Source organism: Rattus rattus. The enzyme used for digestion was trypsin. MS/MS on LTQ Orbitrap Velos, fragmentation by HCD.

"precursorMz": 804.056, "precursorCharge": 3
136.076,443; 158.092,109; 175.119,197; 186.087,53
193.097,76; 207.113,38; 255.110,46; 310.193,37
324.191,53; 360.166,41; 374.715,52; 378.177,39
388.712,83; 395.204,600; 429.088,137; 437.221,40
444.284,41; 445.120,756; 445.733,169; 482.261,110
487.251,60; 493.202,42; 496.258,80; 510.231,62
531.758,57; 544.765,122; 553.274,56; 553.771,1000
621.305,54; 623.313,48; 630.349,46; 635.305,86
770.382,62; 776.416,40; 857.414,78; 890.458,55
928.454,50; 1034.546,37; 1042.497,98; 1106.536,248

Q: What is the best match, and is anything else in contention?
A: [iTRAQ8plex]-RGEENTDYVNASFIDGYR
Assignment confidence: 99%

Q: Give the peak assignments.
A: y(1) at 175.119; y(3) at 395.204; y(4) at 510.231; y(5) at 623.313; y(6) at 770.382; y(7) at 857.414; y(8) at 928.454; y(9) at 1042.497; b(3)^2+ at 324.191; b(4) at 776.416; b(4)^2+ at 388.712; b(5) at 890.458; b(5)^2+ at 445.733; b(6)^2+ at 496.258; b(7) at 1106.536; b(7)^2+ at 553.771; b(8)^2+ at 635.305; y(1)-NH3 at 158.092; y(3)-NH3 at 378.177; y(4)-NH3 at 493.202; b(3)-NH3 at 630.349; b(5)-NH3^2+ at 437.221; b(6)-H2O^2+ at 487.251; b(7)-H2O^2+ at 544.765; internal NA at 186.087; immonium Y at 136.076

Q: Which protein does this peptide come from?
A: Receptor-type tyrosine-protein phosphatase alpha (Ptpra, A0A8J8YBN3, Rattus norvegicus), residues 606 to 623.

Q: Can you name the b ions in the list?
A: b3, b4, b5, b6, b7 and b8.

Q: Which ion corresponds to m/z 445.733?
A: m/z 445.733 = b(5)^2+; the first 5 residues (RGEEN), charge 2+.